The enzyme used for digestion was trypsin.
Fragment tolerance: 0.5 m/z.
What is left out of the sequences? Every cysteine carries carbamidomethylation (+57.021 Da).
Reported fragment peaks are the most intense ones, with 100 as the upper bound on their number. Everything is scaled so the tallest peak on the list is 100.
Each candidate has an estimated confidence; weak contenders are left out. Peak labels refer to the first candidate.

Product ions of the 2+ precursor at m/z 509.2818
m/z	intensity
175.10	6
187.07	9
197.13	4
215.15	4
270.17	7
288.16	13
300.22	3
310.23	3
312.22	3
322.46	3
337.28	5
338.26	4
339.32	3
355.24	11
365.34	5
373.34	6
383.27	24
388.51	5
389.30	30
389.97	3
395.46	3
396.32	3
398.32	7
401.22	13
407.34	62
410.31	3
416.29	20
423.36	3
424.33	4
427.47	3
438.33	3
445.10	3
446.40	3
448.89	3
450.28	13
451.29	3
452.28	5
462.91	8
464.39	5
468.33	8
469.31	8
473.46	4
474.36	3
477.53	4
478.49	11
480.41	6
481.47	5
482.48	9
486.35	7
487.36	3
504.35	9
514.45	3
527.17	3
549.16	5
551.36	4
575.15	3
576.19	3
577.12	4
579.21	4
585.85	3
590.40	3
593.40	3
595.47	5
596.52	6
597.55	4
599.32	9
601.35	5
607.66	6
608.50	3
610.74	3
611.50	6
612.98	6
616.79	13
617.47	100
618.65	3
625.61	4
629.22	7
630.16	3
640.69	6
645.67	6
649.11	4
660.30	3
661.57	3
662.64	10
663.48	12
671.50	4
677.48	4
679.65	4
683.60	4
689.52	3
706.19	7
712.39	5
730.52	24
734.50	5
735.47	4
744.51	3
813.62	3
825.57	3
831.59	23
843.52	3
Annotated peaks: y1 (175.10) | y3 (389.30) | y4 (504.35) | y5 (617.47) | y6 (730.52) | y7 (831.59) | y7++ (416.29) | b2 (187.07) | b4 (401.22) | b8 (843.52) | y5-H2O (599.32) | y7-H2O++ (407.34) | b4-H2O (383.27) | b3 or y2 (288.16) | y5 M+1 (618.65)
Proposed peptide: GETLLDTLR
Conf.: 0.99
Calculated mass: 1016.5502 Da
Precursor mass error: -1.2 ppm
Explained intensity: 46%
Bond coverage: 6 of 8
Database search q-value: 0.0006
Precursor neutral mass: 1016.549 Da
Stretches of unproven order: G1-E2, T7-L8